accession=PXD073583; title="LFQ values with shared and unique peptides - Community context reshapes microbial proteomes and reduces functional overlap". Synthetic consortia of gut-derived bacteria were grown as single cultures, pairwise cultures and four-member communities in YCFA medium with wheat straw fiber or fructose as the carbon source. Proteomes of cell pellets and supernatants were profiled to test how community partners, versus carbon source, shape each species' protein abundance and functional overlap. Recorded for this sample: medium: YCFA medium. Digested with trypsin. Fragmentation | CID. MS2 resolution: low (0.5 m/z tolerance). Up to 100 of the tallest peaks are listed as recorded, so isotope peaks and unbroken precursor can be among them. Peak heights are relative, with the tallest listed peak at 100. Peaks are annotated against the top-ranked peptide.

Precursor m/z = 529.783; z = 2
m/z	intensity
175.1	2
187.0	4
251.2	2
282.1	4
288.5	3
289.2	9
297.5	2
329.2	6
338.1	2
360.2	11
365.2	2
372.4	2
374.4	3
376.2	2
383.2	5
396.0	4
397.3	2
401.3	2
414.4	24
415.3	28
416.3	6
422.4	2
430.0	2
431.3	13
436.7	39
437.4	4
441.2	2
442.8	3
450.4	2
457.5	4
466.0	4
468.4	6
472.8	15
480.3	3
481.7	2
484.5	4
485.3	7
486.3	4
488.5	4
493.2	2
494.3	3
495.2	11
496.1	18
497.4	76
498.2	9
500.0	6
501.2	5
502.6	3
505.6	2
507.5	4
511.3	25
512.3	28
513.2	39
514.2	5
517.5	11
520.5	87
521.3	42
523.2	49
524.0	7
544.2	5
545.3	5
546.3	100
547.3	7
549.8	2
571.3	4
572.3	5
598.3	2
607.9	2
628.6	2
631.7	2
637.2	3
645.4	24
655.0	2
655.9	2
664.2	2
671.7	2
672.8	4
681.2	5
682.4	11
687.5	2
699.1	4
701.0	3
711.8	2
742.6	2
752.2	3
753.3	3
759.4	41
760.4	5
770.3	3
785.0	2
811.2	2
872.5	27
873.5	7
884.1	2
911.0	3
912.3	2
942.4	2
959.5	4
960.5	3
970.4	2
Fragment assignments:
y1 175.1
y2 289.2
y3 360.2
y4 431.3
y5 546.3
y6 645.4
y7 759.4
y8 872.5
y8^2 436.7
y9 959.5
b4 414.4
b5 513.2
b4-17 397.3
b7-17 682.4
p-18^2 520.5
b5 isotope 514.2
y5 isotope 547.3
y7 isotope 760.4
y8 isotope 873.5
Interpretation: VSLNVDAANR (secure, 99%)
Modifications: none
Elemental formula: C43H75N15O16
Protein's organism: Butyrivibrio fibrisolvens
Measured neutral mass: 1057.551 Da
Residues whose order the peaks leave open: none